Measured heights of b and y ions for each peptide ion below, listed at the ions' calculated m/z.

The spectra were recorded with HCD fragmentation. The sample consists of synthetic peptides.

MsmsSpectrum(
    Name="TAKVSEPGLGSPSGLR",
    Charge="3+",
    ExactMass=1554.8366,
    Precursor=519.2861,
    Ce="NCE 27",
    mzs=[173.0921,175.1190,265.1583,288.2030,301.1870,308.6687,345.2245,357.1951,385.7058,393.7271,400.2554,432.2565,442.2478,470.7585,487.2875,514.2745,529.3093,616.3413,628.3357,673.3628,692.3832,770.4043,786.4468,843.4683,883.4883,940.5211,1027.5419],
    intensities=[7,6,43,1,3,9,4,5,10,2,5,10,12,27,2,9,90,36,1,100,2,64,5,5,9,6,5],
    annotation=["b2","y1","y5++","y2","b3","b6++","y3","b7++","b8++","y8++","b4","y4","b9++","b10++","b5","b11++","y5","y6","y13++","y7","y14++","b8","y8","y9","b9","y10","b11"]
)

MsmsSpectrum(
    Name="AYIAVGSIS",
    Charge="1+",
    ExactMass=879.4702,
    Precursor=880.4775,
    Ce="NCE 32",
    mzs=[219.1339,235.1077,348.1918,419.2289,518.2973,575.3188,662.3508],
    intensities=[4,48,100,72,16,5,5],
    annotation=["y2","b2","b3","b4","b5","b6","b7"]
)

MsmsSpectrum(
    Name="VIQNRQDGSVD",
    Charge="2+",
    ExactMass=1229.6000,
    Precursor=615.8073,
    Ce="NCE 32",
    mzs=[134.0448,213.1598,233.1132,341.2183,427.7276,456.2383,499.7543,509.7310,611.3624,739.4210,776.3533,854.4479,890.3962,911.4694,998.5014,1018.4548,1097.5698,1131.5389],
    intensities=[9,30,30,7,3,4,6,3,7,9,8,25,36,19,100,78,4,9],
    annotation=["y1","b2","y2","b3","b7++","b8++","b9++","y9++","b5","b6","y7","b7","y8","b8","b9","y9","b10","y10"]
)

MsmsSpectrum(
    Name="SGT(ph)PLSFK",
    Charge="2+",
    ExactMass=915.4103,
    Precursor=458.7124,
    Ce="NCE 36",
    mzs=[145.0608,147.1128,294.1812,296.1787,326.0748,381.2133,494.2973,591.3501],
    intensities=[20,64,48,56,19,92,46,100],
    annotation=["b2","y1","y2","y5++","b3","y3","y4","y5"]
)

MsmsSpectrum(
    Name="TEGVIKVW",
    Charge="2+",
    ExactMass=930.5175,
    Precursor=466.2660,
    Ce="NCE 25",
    mzs=[205.0972,231.0975,288.1190,304.1656,387.1874,415.7422,432.2605,500.2715,545.3446,628.3665,644.4130,701.4344,727.4349,830.4771],
    intensities=[13,75,17,6,8,2,17,2,33,2,6,100,11,5],
    annotation=["y1","b2","b3","y2","b4","y7++","y3","b5","y4","b6","y5","y6","b7","y7"]
)

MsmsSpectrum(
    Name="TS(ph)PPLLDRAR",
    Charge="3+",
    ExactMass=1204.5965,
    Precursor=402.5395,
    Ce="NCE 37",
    mzs=[175.1190,201.6322,246.1561,259.1457,269.0533,315.6877,372.2298,402.2572,420.7561,469.2825,517.2841,630.3682,743.4523,840.5050],
    intensities=[44,12,8,2,2,4,11,14,100,7,2,5,4,2],
    annotation=["y1","y3++","y2","y4++","b2","y5++","y6++","y3","y7++","y8++","y4","y5","y6","y7"]
)

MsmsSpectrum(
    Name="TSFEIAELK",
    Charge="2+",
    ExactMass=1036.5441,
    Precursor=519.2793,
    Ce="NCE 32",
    mzs=[147.1128,189.0870,260.1969,336.1554,389.2395,425.2395,460.2766,465.1980,573.3607,649.3192,702.4033,849.4716,936.5037],
    intensities=[16,56,44,4,15,5,51,7,75,1,79,100,29],
    annotation=["y1","b2","y2","b3","y3","y7++","y4","b4","y5","b6","y6","y7","y8"]
)

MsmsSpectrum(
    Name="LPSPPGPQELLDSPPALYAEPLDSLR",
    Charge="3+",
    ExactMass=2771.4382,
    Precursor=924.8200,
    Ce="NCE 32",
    mzs=[175.1190,211.1441,288.2030,298.1761,350.7030,375.2350,490.2620,492.2816,549.3031,603.3461,672.8615,700.3988,721.3879,764.9039,774.4145,829.4414,900.4785,903.4570,1016.5411,1063.5419,1112.5785,1129.6252,1176.6259,1189.6156,1244.6521,1247.6631,1331.6842,1344.7158,1441.7686,1528.8005,1643.8275],
    intensities=[8,4,2,7,4,22,4,3,5,2,4,78,100,1,5,33,57,25,36,70,2,12,21,1,15,10,33,43,10,3,2],
    annotation=["y1","b2","y2","b3","y6++","y3","y4","b5","b6","y5","y12++","y6","y13++","y14++","b8","y7","y8","b9","b10","y9","y20++","b11","y10","y22++","b12","y11","b13","y12","y13","y14","y15"]
)

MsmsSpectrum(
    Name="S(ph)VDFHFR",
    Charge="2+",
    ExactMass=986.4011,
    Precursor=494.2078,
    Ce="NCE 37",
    mzs=[175.1190,267.0740,303.6610,322.1874,361.1745,382.1010,459.2463,606.3147,721.3416,820.4100],
    intensities=[48,2,21,83,15,2,63,100,95,6],
    annotation=["y1","b2","y4++","y2","y5++","b3","y3","y4","y5","y6"]
)

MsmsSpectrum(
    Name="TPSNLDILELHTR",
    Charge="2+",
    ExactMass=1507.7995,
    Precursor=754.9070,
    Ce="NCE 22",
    mzs=[175.1190,199.1077,276.1666,400.1827,413.2256,513.2667,526.3096,628.2937,655.3522,655.8568,704.3832,741.3777,768.4363,881.5203,996.5472,1109.6313,1310.7063],
    intensities=[17,17,17,17,50,33,33,50,50,100,83,33,67,50,67,33,33],
    annotation=["y1","b2","y2","b4","y3","b5","y4","b6","y5","y11++","y12++","b7","y6","y7","y8","y9","y11"]
)

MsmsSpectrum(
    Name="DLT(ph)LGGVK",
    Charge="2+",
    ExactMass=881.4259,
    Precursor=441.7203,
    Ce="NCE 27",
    mzs=[147.1128,229.1183,237.1577,246.1812,303.2027,360.2242,410.1323,473.3082,654.3222],
    intensities=[41,49,2,7,12,100,20,77,59],
    annotation=["y1","b2","y5++","y2","y3","y4","b3","y5","y6"]
)

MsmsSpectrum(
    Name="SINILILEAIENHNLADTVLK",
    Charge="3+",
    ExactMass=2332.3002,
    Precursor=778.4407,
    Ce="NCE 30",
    mzs=[147.1128,201.1234,260.1969,315.1663,359.2653,428.2504,460.3130,505.7851,541.3344,562.8066,575.3399,627.3279,646.3770,654.4185,683.8699,719.3884,759.4611,783.9097,840.4518,873.5040,896.9938,953.5358,1010.0779,1010.5629,1067.0994,1124.6058,1253.6484,1366.7325,1437.7697,1566.8123,1679.8962],
    intensities=[14,48,30,100,5,47,19,4,18,2,7,7,11,5,11,22,6,29,65,15,62,72,15,26,28,16,20,9,9,7,4],
    annotation=["y1","b2","y2","b3","y3","b4","y4","y9++","b5","y10++","y5","y11++","y6","b6","y12++","y13++","y7","y14++","y15++","y8","y16++","y17++","y18++","y9","y19++","y10","y11","y12","y13","y14","y15"]
)